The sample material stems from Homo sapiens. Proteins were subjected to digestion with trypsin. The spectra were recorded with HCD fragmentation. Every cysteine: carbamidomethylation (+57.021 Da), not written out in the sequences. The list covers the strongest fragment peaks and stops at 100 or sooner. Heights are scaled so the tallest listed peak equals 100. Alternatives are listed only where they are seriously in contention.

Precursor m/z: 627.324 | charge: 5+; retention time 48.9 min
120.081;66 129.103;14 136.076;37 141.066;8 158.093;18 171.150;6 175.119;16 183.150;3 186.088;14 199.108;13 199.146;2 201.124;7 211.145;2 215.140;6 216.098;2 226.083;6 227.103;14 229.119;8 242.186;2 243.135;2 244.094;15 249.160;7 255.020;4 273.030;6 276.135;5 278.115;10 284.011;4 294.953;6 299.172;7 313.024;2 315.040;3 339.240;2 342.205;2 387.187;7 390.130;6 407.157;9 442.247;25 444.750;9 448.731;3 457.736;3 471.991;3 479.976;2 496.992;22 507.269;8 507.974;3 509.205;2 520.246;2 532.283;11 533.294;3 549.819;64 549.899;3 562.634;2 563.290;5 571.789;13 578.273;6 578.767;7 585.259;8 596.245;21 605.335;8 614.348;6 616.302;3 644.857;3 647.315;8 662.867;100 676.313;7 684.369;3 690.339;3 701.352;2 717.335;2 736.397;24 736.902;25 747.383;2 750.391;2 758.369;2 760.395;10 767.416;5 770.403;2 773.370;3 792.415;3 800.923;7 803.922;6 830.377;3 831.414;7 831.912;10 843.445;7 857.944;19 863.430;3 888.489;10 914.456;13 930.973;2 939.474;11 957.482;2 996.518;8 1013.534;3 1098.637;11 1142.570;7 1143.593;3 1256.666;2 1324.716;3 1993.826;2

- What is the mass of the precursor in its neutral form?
  3131.584 Da, found by subtracting 1.00728 from the m/z and multiplying the difference by 5.

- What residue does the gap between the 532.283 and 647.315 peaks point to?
  Observed difference: 115.032. Matching residue: aspartate (D). Residue mass: 115.027.

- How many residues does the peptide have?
  26 residues long.

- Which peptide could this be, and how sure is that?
  1. NALKQETEVELYNEFPEPIKLDKNDR - 0.99

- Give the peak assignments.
  175.119 y(1)
532.283 y(4)
647.315 y(5)
760.395 y(6)
888.489 y(7)
444.750 y(7) 2+
1098.637 y(9)
549.819 y(9) 2+
614.348 y(10) 2+
1324.716 y(11)
662.867 y(11) 2+
442.247 y(11) 3+
736.397 y(12) 2+
800.923 y(13) 2+
857.944 y(14) 2+
939.474 y(15) 2+
186.088 b(2)
299.172 b(3)
684.369 b(6)
914.456 b(8)
457.736 b(8) 2+
1013.534 b(9)
507.269 b(9) 2+
1142.570 b(10)
571.789 b(10) 2+
831.414 b(14) 2+
605.335 y(10)-H2O 2+
792.415 y(13)-NH3 2+
930.973 y(15)-NH3 2+
767.416 b(7)-H2O
448.731 b(8)-H2O 2+
701.352 b(12)-NH3 2+
758.369 b(13)-NH3 2+
158.093 a(2)
183.150 internal PI-CO
199.108 internal PE-CO
201.124 internal EV-CO
211.145 internal PI
215.140 internal EL-CO
216.098 internal NE-CO
226.083 internal NE-H2O
227.103 internal PE
229.119 internal EV
242.186 internal LK
243.135 internal EL
244.094 internal NE
278.115 internal YN
339.240 internal PIK
342.205 internal VEL
407.157 internal YNE
520.246 internal ELYN
120.081 Imm-F
136.076 Imm-Y
736.902 y(12) 2+ iso1
831.912 b(14) 2+ iso1

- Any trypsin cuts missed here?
  The sequence shows 3: after K4, K20 and K23.